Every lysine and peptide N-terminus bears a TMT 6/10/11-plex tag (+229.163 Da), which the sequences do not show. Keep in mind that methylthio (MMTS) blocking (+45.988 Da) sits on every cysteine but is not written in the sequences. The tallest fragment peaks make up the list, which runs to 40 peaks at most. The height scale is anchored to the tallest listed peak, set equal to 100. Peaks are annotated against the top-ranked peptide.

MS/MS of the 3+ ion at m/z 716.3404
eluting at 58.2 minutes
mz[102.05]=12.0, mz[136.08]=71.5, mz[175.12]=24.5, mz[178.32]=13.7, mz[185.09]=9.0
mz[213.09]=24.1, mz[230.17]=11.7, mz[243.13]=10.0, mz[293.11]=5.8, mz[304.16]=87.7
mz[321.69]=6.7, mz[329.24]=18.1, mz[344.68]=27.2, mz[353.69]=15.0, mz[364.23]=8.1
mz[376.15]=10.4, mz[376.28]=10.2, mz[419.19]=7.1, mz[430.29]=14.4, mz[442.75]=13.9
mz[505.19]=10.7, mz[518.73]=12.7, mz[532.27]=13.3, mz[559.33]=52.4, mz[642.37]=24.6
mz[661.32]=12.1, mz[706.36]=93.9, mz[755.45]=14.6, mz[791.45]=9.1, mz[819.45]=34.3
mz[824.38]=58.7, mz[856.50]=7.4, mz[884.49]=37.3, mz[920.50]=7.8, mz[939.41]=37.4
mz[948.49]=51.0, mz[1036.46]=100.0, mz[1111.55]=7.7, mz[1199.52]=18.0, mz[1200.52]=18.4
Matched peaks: [(102.05, "immonium E"), (136.08, "immonium Y"), (175.12, "y1"), (185.09, "internal-PD-28"), (213.09, "internal-PD"), (230.17, "cleaved tag"), (243.13, "internal-LE"), (293.11, "internal-EY"), (304.16, "y2"), (329.24, "b1"), (376.15, "internal-YPD"), (419.19, "y3"), (430.29, "b2"), (505.19, "internal-EYPD"), (518.73, "y8^2+"), (532.27, "y4"), (559.33, "b3"), (642.37, "b4-64"), (661.32, "y5"), (706.36, "b4"), (755.45, "b5-64"), (791.45, "a5"), (819.45, "b5"), (824.38, "y6"), (884.49, "b6-64"), (920.50, "a6"), (939.41, "y7"), (948.49, "b6"), (1036.46, "y8"), (1111.55, "b7"), (1199.52, "y9"), (1200.52, "y9 isotope")]
Top candidate: VTEM[Oxidation]LEYPDYELDER, probability 0.99
PTMs: oxidation on M4; Formula: C91[13C]4H144N19[15N]O34S; Calculated mass: 2145.9979 Da; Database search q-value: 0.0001; Source protein: Titin (Ttn, A2ASS6); Position in protein: 31916-31930; Neutral mass: 2145.999 Da

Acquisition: Sample species: Mus musculus. The peptides result from digestion with trypsin. Tandem mass spectra were obtained on Orbitrap Fusion Lumos.